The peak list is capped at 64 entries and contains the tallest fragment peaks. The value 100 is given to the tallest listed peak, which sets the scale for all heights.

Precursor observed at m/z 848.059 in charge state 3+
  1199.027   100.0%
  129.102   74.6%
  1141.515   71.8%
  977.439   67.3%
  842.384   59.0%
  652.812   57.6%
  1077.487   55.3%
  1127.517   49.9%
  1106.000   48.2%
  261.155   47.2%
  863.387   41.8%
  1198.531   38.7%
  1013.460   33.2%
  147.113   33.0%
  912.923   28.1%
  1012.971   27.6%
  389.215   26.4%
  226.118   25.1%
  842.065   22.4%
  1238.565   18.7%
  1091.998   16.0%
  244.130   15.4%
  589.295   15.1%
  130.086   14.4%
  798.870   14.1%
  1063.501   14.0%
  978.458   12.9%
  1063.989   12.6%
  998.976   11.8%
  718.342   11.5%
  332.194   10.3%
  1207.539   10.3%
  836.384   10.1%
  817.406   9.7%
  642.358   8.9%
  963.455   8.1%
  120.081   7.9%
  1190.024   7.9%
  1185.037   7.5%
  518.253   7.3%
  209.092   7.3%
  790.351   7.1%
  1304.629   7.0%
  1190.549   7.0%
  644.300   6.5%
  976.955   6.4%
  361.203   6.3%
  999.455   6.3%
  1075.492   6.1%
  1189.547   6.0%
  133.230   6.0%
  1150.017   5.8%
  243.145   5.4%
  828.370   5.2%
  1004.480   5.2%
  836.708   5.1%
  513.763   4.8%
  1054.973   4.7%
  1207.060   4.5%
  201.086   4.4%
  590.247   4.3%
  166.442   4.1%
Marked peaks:
| m/z | ion |
|---|---|
| 147.11 | y1 +K |
| 261.16 | y2 +N |
| 332.19 | y3 +A |
| 389.22 | y4 +G |
| 518.25 | y5 +E |
| 589.30 | y6 +A |
| 718.34 | y7 +E |
| 817.41 | y8 +V |
| 1075.49 | y10 +EE |
| 1238.57 | y11 +Y |
| 361.20 | b3 +FGR |
| 513.76 | b8^2 |
| 1304.63 | b10 +YD |
| 652.81 | b10^2 |
| 798.87 | b12^2 +YE |
| 863.39 | b13^2 +E |
| 912.92 | b14^2 +V |
| 977.44 | b15^2 +E |
| 1012.97 | b16^2 +A |
| 1077.49 | b17^2 +E |
| 1106.00 | b18^2 +G |
| 1141.52 | b19^2 +A |
| 1198.53 | b20^2 +N |
| 129.10 | y1-H2O |
| 130.09 | y1-NH3 |
| 243.15 | y2-H2O |
| 244.13 | y2-NH3 |
| 828.37 | y14-NH3^2 |
| 644.30 | b10-NH3^2 |
| 790.35 | b12-NH3^2 |
| 1189.55 | b20-H2O^2 |
| 1190.02 | b20-NH3^2 |
| 842.07 | prec-H2O^3 |
| 842.38 | prec-NH3^3 |
| 201.09 | int(EA) |
| 120.08 | F immonium |
| 1199.03 | b20^2 M+1 |
Candidate: FGRNFFTRYDYEEVEAEGANK [0.99]
Formula: C114H160N30O37
Theoretical neutral mass: 2541.1561 Da
Bonds covered: 13 of 20
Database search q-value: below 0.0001
Protein match: Phosphoglucomutase-1 (Pgm1, Q9D0F9)
Position in protein: 420-440
Protein's organism: Mus musculus
Residues whose order the peaks leave open: F1-R3, N4-R8, Y9-D10

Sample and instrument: The study covers Homo sapiens and Mus musculus. Sample conditions: strain: C57BL/6; material: cerebellum; genotype: wild type; extract: whole tissue lysate (8 M urea); method: Orbitrap Exploris 480. Digested with trypsin. How were the ions fragmented? By HCD.